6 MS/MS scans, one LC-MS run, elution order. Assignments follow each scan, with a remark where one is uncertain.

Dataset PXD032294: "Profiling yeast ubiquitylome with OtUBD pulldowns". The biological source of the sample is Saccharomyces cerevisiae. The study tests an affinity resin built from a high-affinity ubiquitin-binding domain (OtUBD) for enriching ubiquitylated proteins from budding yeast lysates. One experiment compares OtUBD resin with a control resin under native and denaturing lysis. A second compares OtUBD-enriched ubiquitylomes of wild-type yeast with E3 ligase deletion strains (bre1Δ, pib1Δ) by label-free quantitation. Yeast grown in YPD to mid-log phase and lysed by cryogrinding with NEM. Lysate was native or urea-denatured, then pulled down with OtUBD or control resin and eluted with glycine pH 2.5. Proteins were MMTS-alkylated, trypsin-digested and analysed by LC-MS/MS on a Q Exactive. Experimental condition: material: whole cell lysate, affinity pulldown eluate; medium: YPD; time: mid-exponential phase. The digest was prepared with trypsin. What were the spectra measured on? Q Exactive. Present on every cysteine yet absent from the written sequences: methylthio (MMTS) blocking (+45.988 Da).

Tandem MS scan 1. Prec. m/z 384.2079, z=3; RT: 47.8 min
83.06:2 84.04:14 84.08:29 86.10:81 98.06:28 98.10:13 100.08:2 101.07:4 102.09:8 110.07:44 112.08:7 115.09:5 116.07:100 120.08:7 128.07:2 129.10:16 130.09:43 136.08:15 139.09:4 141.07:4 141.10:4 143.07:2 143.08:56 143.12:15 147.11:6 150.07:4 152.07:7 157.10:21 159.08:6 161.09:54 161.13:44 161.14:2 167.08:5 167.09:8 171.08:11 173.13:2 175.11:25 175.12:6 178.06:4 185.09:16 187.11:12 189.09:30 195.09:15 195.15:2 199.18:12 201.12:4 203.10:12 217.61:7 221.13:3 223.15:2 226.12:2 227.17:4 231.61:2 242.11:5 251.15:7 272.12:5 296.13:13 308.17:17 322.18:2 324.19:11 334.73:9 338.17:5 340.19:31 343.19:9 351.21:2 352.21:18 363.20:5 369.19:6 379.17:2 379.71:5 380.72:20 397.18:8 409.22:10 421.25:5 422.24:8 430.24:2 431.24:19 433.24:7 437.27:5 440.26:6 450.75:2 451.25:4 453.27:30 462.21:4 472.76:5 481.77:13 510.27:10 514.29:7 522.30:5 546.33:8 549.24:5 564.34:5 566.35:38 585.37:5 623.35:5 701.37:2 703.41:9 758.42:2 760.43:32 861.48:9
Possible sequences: unassigned

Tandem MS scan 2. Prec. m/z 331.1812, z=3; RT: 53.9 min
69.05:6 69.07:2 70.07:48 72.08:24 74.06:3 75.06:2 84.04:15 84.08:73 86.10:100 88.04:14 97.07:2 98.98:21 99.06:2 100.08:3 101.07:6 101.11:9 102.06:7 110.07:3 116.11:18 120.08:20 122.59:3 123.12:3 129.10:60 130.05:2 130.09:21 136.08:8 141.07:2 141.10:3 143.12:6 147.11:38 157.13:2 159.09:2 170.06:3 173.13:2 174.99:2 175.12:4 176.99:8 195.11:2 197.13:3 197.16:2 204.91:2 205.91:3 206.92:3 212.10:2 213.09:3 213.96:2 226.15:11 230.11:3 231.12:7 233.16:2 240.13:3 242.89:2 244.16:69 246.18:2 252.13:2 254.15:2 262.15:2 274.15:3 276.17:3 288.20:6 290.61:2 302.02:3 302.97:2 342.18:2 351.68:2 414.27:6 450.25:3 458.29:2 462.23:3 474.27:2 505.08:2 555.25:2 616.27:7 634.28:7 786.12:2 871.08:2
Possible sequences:
* KFGEDGLPK selected as M+1 (prob. 0.98)
Bond coverage: 6 of 8
Source protein: Glutamate synthase [NADH] (GLT1, Q12680)
Residues whose order the peaks leave open: K1-F2, G3-E4
Peak labels:
| m/z | ion |
|---|---|
| 147.11 | y(1) |
| 74.06 | y(1)^2 |
| 244.16 | y(2) |
| 122.59 | y(2)^2 |
| 414.27 | y(4) |
| 276.17 | b(2) |
| 462.23 | b(4) |
| 634.28 | b(6) |
| 129.10 | y(1)-H2O |
| 130.09 | y(1)-NH3 |
| 226.15 | y(2)-H2O |
| 616.27 | b(6)-H2O |
| 101.11 | a(1) |
| 70.07 | immonium P |
| 84.04 | immonium E-H2O |
| 84.08 | immonium K-NH3 |
| 86.10 | immonium L/I |
| 88.04 | immonium D |
| 102.06 | immonium E |
| 120.08 | immonium F |

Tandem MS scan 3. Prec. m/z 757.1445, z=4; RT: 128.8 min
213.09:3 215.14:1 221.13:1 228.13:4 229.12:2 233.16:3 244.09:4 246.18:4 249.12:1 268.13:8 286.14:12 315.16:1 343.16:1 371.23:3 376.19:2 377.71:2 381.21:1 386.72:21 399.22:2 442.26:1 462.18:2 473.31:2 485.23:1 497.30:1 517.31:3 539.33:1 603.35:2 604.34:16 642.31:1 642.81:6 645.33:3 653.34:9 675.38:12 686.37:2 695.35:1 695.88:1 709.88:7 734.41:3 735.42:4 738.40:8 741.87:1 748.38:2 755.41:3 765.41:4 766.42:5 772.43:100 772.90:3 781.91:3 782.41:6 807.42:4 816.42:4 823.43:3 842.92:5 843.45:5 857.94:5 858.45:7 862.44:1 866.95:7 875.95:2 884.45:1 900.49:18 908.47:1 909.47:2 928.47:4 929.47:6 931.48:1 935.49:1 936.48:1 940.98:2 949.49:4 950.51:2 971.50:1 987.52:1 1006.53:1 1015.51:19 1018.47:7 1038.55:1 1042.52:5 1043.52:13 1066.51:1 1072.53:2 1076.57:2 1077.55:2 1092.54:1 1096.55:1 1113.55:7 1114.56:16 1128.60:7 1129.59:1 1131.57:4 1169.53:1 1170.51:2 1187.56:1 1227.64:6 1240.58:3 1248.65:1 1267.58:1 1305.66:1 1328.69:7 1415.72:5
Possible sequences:
* N(+0.98)KTELVHGPVTAGLGSSTFLDGAPASSAAIR (prob. 0.95)
Bond coverage: 16 of 30
Source protein: Protein PAL1 (PAL1, Q05518)
Residues whose order the peaks leave open: N1-V6, G8-V10, T11-A12, S17-T18, G22-A23, S27-R31
Peak labels:
| m/z | ion |
|---|---|
| 517.31 | y(5) |
| 604.34 | y(6) |
| 675.38 | y(7) |
| 772.43 | y(8) |
| 386.72 | y(8)^2 |
| 900.49 | y(10) |
| 1015.51 | y(11) |
| 1128.60 | y(12) |
| 686.37 | b(6) |
| 823.43 | b(7) |
| 1076.57 | b(10) |
| 1248.65 | b(12) |
| 1305.66 | b(13) |
| 653.34 | b(13)^2 |
| 709.88 | b(14)^2 |
| 738.40 | b(15)^2 |
| 781.91 | b(16)^2 |
| 875.95 | b(18)^2 |
| 949.49 | b(19)^2 |
| 755.41 | y(8)-NH3 |
| 377.71 | y(8)-H2O^2 |
| 862.44 | b(8)-H2O |
| 772.90 | b(16)-H2O^2 |
| 816.42 | b(17)-H2O^2 |
| 866.95 | b(18)-H2O^2 |
| 940.98 | b(19)-NH3^2 |
| 221.13 | internal TF-CO |
| 228.13 | internal GLG |
| 229.12 | internal LD |
| 244.09 | internal DGA |
| 249.12 | internal TF |
| 286.14 | internal LDG |
| 315.16 | internal GLGS |
| 343.16 | internal PASS |
| 376.19 | internal FLD |
| 485.23 | internal PASSAA |
| 782.41 | b(16)^2 13C |

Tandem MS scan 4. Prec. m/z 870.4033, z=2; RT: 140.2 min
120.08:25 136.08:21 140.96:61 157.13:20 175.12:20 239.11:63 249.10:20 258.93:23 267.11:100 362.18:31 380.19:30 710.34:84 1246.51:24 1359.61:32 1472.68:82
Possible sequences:
* HELLEEYDWYWR selected as M+1 (prob. 0.85)
Bond coverage: 5 of 11
Source protein: Glycolipid 2-alpha-mannosyltransferase (KRE2, P27809)
Residues whose order the peaks leave open: H1-E2, E5-D8, W9-W11
Peak labels:
| m/z | ion |
|---|---|
| 175.12 | y(1) |
| 710.34 | y(4) |
| 1246.51 | y(8) |
| 1359.61 | y(9) |
| 1472.68 | y(10) |
| 267.11 | b(2) |
| 380.19 | b(3) |
| 249.10 | b(2)-H2O |
| 362.18 | b(3)-H2O |
| 239.11 | a(2) |
| 136.08 | immonium Y |

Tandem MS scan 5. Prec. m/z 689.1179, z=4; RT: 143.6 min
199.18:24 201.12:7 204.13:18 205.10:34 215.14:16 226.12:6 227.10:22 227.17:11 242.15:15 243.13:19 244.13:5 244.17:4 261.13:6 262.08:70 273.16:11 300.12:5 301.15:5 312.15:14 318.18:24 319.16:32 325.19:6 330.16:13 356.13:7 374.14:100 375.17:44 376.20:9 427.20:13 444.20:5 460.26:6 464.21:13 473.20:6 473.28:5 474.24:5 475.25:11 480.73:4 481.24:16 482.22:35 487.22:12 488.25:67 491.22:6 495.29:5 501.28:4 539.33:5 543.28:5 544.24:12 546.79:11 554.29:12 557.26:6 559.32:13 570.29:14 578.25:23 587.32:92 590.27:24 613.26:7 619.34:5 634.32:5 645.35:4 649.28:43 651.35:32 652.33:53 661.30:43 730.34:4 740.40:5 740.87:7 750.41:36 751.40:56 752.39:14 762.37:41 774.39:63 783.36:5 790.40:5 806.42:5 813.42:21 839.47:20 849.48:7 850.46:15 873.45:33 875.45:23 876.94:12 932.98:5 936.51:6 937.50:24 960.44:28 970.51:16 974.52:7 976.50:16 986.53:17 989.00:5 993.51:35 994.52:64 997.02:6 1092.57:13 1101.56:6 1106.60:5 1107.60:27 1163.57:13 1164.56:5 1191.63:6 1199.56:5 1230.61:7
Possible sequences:
* GFLESLIQLHQQKEDIVLAYHDR selected as M+1 (prob. 0.99)
Bond coverage: 13 of 22
Source protein: Phosphoribosylformylglycinamidine synthase (ADE6, P38972)
Residues whose order the peaks leave open: G1-F2, E4-S5, L9-K13, H21-R23
Peak labels:
| m/z | ion |
|---|---|
| 427.20 | y(3) |
| 590.27 | y(4) |
| 661.30 | y(5) |
| 774.39 | y(6) |
| 873.45 | y(7) |
| 986.53 | y(8) |
| 1101.56 | y(9) |
| 1230.61 | y(10) |
| 932.98 | y(15)^2 |
| 997.02 | y(16)^2 |
| 740.40 | y(18)^3 |
| 205.10 | b(2) |
| 318.18 | b(3) |
| 875.45 | b(15)-NH3^2 |

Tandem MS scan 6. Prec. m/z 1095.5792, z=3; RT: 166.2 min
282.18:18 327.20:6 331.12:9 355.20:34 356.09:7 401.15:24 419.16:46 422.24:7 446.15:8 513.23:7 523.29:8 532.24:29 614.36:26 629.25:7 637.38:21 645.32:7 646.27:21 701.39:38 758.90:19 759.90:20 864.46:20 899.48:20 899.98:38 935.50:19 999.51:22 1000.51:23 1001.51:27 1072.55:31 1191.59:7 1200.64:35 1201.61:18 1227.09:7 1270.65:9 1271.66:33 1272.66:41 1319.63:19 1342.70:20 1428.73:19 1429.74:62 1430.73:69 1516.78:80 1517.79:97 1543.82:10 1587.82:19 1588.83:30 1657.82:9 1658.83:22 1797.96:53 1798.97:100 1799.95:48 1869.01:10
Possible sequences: unknown